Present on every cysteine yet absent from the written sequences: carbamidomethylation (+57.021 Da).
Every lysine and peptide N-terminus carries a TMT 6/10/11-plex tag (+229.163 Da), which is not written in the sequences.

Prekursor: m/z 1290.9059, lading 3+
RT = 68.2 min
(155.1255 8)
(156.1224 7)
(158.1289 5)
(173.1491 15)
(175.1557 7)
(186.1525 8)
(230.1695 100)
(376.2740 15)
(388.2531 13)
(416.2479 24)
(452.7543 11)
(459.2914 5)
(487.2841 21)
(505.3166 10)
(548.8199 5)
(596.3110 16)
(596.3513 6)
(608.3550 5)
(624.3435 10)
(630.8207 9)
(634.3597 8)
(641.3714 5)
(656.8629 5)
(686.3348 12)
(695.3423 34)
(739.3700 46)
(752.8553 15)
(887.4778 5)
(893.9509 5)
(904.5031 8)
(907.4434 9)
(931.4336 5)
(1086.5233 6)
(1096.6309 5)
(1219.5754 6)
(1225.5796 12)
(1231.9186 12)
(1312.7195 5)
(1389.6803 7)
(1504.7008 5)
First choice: WAHDKFS(ph)GEEGEIEDDES(ph)GTENREEK, 80%; WAHDKFS(ph)GEEGEIEDDESGT(ph)ENREEK, 15%
The fragments leave the site open.
Source protein: Thyroid hormone receptor-associated protein 3 (THRAP3, Q9Y2W1)
Species: Homo sapiens
Observed mass: 3869.696 Da
Assigned peaks (top candidate):
- 230.17: intact tag
- 739.37: b4
- 695.34: y10-H3PO4++
- 416.25: b1
- 487.28: b2
- 596.31: y8++
- 376.27: y1
- 752.86: y11-H3PO4++
- 388.25: a1
- 452.75: y5++
- 505.32: y2
- 624.34: b3
- 630.82: y9-H3PO4++
- 907.44: b12-H3PO4++
- 634.36: y3
- 904.50: y5
- 1389.68: y10-H3PO4
- 596.35: a3
- 548.82: b5++
- 1504.70: y11-H3PO4
- 656.86: b7-H3PO4++
- 1312.72: b7-H3PO4
- 931.43: y14-H3PO4++
- 1096.63: b5
- 459.29: a2
- 887.48: y5-NH3

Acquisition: organism=Homo sapiens. Sample details: material: biliary tract cancer cells; strain: KKU-100; time: 15 min; extract: Fe(III)-IMAC phosphopeptide enrichment. The sample was digested using trypsin. MS instrument: Q Exactive.